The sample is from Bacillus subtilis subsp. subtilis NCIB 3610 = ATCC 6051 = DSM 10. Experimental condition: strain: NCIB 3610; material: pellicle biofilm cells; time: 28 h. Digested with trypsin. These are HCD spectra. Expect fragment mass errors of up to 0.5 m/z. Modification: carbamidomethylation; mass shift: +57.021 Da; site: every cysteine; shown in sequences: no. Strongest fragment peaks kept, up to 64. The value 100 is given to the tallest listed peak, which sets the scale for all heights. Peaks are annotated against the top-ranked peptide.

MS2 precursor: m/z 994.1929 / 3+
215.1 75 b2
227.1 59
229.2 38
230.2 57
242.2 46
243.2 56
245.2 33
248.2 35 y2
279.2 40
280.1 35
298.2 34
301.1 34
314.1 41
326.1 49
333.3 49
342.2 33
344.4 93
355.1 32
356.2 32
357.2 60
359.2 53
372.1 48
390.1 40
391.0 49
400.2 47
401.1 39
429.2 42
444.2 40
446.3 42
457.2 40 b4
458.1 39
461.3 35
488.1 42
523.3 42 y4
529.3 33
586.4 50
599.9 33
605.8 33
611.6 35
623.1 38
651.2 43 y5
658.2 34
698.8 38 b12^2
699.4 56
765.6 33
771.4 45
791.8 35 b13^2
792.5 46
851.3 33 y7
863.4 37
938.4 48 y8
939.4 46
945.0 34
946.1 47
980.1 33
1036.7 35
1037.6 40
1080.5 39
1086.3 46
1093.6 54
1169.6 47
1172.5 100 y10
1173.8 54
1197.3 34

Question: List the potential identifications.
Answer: LTELLQVYHQNGWILSFSSLQQFTK [0.99]

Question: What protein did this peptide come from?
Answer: GTP cyclohydrolase FolE2 (folE2, P94398), residues 95 to 119.

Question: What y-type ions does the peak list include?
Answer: y2, y4, y5, y7, y8 and y10.

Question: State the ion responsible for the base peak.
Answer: What appears at m/z 1172.5 is y10, namely the last 10 residues (SFSSLQQFTK), charge 1+.

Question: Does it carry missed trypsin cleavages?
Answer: No missed sites.